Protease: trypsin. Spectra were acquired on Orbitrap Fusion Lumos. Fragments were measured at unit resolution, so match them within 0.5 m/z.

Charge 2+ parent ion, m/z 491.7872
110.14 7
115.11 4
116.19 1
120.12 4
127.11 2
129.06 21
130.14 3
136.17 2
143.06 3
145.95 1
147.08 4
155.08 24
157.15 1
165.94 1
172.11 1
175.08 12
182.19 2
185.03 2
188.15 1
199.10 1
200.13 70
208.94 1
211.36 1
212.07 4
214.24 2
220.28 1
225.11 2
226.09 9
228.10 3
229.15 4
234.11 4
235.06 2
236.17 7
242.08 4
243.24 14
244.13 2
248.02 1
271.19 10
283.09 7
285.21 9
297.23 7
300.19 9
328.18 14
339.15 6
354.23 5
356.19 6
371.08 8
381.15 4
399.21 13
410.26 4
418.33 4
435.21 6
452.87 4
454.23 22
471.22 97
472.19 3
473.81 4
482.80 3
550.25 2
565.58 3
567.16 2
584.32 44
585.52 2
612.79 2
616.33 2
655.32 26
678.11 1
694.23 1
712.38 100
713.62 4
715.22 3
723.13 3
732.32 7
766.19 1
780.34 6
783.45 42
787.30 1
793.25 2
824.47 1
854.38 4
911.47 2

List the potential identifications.
#1 GAAAGARRPR: secure

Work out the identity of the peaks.
  129.06 b2
  175.08 y1
  200.13 b3
  243.24 a4
  271.19 b4
  300.19 a5
  328.18 b5
  381.15 b6-18
  399.21 b6
  410.26 y3-18
  482.80 parent-18^2
  584.32 y4
  585.52 y4 isotope
  655.32 y5
  712.38 y6
  783.45 y7

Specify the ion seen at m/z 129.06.
m/z 129.06 is b2: the first 2 residues (GA), charge 1+.

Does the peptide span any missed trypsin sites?
1; cleavage was missed after R7.

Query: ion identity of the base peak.
What appears at m/z 712.38 is y6, namely the last 6 residues (GARRPR), charge 1+.